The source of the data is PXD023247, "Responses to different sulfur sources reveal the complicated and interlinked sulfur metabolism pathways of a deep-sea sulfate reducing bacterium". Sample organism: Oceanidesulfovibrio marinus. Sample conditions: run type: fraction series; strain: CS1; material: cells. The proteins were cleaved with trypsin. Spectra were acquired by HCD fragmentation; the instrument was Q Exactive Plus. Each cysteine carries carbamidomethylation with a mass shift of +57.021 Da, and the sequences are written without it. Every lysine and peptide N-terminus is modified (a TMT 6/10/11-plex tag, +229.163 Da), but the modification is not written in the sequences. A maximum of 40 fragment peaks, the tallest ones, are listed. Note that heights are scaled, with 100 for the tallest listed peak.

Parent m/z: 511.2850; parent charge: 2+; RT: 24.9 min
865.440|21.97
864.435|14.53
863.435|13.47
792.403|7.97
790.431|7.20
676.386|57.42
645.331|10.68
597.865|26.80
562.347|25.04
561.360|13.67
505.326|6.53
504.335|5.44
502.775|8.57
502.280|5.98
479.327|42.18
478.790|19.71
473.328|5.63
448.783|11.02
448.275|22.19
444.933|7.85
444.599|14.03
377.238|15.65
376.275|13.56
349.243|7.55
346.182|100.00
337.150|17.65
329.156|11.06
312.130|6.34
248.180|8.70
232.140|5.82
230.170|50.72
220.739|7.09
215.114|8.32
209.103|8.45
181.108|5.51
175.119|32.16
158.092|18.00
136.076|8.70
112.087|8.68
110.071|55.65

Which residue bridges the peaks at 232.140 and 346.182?
Observed 114.042, residue mass 114.043, matched to asparagine (N).

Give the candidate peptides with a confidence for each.
- FALDNGR: almost certain, 99%

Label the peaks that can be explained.
175.12 → y1
232.14 → y2
346.18 → y3
645.33 → y6
377.24 → b1
448.28 → b2
561.36 → b3
676.39 → b4
790.43 → b5
158.09 → y1-NH3
215.11 → y2-NH3
329.16 → y3-NH3
349.24 → a1
502.28 → precursor-H2O++
502.78 → precursor-NH3++
112.09 → imm. R-NH3
230.17 → intact tag

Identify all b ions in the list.
b1, b2, b3, b4 and b5.

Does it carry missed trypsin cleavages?
No, none.

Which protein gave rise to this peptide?
isocitrate dehydrogenase (NADP(+)) (E8L03_10170, A0ABX6NFC1), residues 187 to 193 (not unique: other genes encoding it, 1).